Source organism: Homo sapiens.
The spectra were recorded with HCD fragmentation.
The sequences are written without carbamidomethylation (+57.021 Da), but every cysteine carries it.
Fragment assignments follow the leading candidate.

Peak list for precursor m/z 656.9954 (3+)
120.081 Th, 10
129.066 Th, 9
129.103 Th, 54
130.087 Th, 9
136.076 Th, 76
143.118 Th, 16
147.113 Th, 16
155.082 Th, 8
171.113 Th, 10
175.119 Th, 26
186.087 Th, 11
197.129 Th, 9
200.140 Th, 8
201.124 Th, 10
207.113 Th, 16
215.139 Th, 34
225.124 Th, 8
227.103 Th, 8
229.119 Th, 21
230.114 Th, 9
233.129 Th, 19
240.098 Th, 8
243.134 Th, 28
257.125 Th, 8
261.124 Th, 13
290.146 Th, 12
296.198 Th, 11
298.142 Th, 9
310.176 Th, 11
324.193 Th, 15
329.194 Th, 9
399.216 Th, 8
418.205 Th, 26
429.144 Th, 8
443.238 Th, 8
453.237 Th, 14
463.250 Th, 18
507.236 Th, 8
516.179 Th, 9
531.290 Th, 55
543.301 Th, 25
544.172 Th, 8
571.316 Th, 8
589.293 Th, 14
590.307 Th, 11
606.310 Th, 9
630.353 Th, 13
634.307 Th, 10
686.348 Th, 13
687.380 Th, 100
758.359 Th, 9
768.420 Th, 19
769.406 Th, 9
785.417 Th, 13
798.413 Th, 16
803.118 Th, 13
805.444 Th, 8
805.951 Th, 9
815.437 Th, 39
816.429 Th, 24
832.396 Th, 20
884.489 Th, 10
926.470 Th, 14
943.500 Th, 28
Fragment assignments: 175.119 -> y1 +R, 290.146 -> y2 +D, 418.205 -> y3 +Q, 531.290 -> y4 +L, 630.353 -> y5 +V, 687.380 -> y6 +G, 815.437 -> y7 +Q, 943.500 -> y8 +Q, 243.134 -> b2 +EL, 634.307 -> b5 +VEY, 798.413 -> y7-NH3, 399.216 -> y7-H2O++, 926.470 -> y8-NH3, 463.250 -> y8-H2O++, 225.124 -> b2-H2O, 324.193 -> b3-H2O, 453.237 -> b4-H2O, 215.139 -> a2, 606.310 -> a5, 186.087 -> internal-QG, 201.124 -> internal-VE-CO, 229.119 -> internal-VE, 230.114 -> internal-TQ, 257.125 -> internal-QQ, 136.076 -> imm Y
Leading candidate: ELVEYYTQQQGVLQDR 99%
Modifications: none | Mass error: +2.8 ppm | Intensity explained: 55% | Bonds covered: 10 of 15 | From protein: Tyrosine-protein phosphatase non-receptor type 6 (PTPN6, P29350) | Residues: 74-89 | Taxon: Homo sapiens | Observed mass: 1967.964 Da | Residues whose order the peaks leave open: E1-L2, V3-Y5, Y6-Q8